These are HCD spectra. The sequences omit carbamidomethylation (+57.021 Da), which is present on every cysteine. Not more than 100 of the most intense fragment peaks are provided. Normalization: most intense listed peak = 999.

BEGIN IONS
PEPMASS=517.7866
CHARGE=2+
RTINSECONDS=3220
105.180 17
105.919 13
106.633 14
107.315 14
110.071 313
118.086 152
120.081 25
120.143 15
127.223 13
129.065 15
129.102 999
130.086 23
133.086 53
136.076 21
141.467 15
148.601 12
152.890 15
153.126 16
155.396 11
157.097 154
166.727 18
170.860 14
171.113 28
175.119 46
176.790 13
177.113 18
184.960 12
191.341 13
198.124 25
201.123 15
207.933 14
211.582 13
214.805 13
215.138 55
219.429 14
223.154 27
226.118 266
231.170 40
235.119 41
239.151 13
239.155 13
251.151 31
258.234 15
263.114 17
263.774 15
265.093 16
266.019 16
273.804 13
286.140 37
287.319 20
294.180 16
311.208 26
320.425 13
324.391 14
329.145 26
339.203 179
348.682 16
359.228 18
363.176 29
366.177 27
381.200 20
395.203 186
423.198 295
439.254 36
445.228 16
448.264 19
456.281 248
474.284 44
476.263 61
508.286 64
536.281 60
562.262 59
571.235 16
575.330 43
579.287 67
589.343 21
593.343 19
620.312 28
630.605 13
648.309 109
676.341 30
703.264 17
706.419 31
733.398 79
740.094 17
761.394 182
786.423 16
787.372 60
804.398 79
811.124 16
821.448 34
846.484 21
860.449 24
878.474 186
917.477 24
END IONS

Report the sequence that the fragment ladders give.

The neutral mass calculated from the precursor m/z 517.7866 and charge 2+ is 1033.559 Da.

The y-ion series, read from the C-terminus, with a start of 19.018 (water plus a proton):
y1 118.086: +99.068 = V
y2 231.170: +113.084 = L/I
y3 359.228: +128.058 = Q
y4 456.281: +97.053 = P
y5 593.343: +137.062 = H
y6 706.419: +113.076 = L/I
y7 821.448: +115.029 = D
y8 878.474: +57.026 = G
Delta mass, final y ion to intact peptide (MH+): 156.09 = a gap that may be R, or G + V (this step gives no order)

With a proton (1.007) as the starting point, the b ladder from the N-terminus reads:
b? 157.097: +156.090 = a gap that may be R, or G + V (this step gives no order)
b? 329.145: +172.048 = a gap that may be D + G (this step gives no order)
b? 579.287: +250.142 = a gap that may be H + L/I (this step gives no order)
b? 676.341: +97.054 = P
b? 804.398: +128.057 = Q
b? 917.477: +113.079 = L/I
Gap from the last b ion to MH+ - H2O: 99.08 = V

Sequence with mass gaps: [156.090 Da]GDLHPQLV. Mass does not tell L from I, so L stands for either.

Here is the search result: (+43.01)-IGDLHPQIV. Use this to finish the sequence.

- (+43.01)-I: calculated 156.090, observed 156.090
Peptide mass: 1033.556 Da (calculated).

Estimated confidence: 99%
Identified fragments:
mz,ion
118.086,y1
231.170,y2
359.228,y3
456.281,y4
593.343,y5
706.419,y6
821.448,y7
878.474,y8
157.097,b1
329.145,b3
579.287,b5
676.341,b6
804.398,b7
917.477,b8
439.254,y4-17
787.372,b7-17
129.102,a1
198.124,int(PQ-28)
223.154,int(LH-28)
226.118,int(PQ)
235.119,int(HP)
251.151,int(LH)
286.140,int(GDL)
339.203,int(PQI)
363.176,int(HPQ)
366.177,int(DLH)
423.198,int(GDLH)
476.263,int(LHPQ)
110.071,immonium H